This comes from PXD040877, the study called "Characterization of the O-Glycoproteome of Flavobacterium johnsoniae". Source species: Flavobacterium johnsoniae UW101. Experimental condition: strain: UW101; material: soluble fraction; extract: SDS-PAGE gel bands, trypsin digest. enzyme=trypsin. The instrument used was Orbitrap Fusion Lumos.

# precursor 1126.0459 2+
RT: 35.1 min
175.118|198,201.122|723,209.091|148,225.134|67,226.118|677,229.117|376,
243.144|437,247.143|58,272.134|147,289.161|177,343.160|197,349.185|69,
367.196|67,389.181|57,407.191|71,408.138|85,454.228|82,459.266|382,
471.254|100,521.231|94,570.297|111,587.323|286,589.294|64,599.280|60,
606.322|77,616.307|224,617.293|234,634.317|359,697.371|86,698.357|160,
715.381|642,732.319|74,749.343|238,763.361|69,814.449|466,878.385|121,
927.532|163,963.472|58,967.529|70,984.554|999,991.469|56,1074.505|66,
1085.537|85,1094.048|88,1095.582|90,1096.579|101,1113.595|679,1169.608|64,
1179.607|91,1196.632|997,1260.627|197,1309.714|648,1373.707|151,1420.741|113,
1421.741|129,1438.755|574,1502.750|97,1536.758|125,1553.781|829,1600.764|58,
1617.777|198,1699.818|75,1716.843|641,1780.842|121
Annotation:
| m/z | ion |
|---|---|
| 175.12 | y1 +R |
| 289.16 | y2 +N |
| 459.27 | y4 +GI |
| 587.32 | y5 +Q |
| 715.38 | y6 +Q |
| 814.45 | y7 +V |
| 927.53 | y8 +L |
| 984.55 | y9 +G |
| 1113.60 | y10 +E |
| 1260.63 | y11 +M[Oxidation] |
| 1373.71 | y12 +L |
| 1502.75 | y13 +E |
| 1617.78 | y14 +D |
| 1780.84 | y15 +Y |
| 229.12 | b2 +DL |
| 343.16 | b3 +N |
| 471.25 | b4 +K |
| 634.32 | b5 +Y |
| 749.34 | b6 +D |
| 878.39 | b7 +E |
| 991.47 | b8 +L |
| 272.13 | y2-NH3 |
| 570.30 | y5-NH3 |
| 698.36 | y6-NH3 |
| 967.53 | y9-NH3 |
| 1095.58 | y10-H2O |
| 1096.58 | y10-NH3 |
| 1196.63 | y11-CH4SO |
| 1309.71 | y12-CH4SO |
| 1438.76 | y13-CH4SO |
| 1553.78 | y14-CH4SO |
| 1600.76 | y14-NH3 |
| 1716.84 | y15-CH4SO |
| 454.23 | b4-NH3 |
| 616.31 | b5-H2O |
| 617.29 | b5-NH3 |
| 732.32 | b6-NH3 |
| 1074.51 | b9-CH4SO |
| 201.12 | a2 |
| 606.32 | a5 |
| 963.47 | a8 |
| 1094.05 | precursor-CH4SO²⁺ |
| 243.14 | int. NK |
| 407.19 | int. KYD |
| 408.14 | int. YDE |
| 521.23 | int. NKYD |
ID: DLNKYDELM[Oxidation]EGLVQQGINR
Match confidence: near certain, 99%
Error: -7.9 ppm; Intensity explained: 86%; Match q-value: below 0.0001; From protein: DUF541 domain-containing protein (Fjoh_4501, A5FBC4); Organism: Flavobacterium johnsoniae; Precursor neutral mass: 2250.077 Da; Order not fixed by the main ion series: D1-L2, G16-I17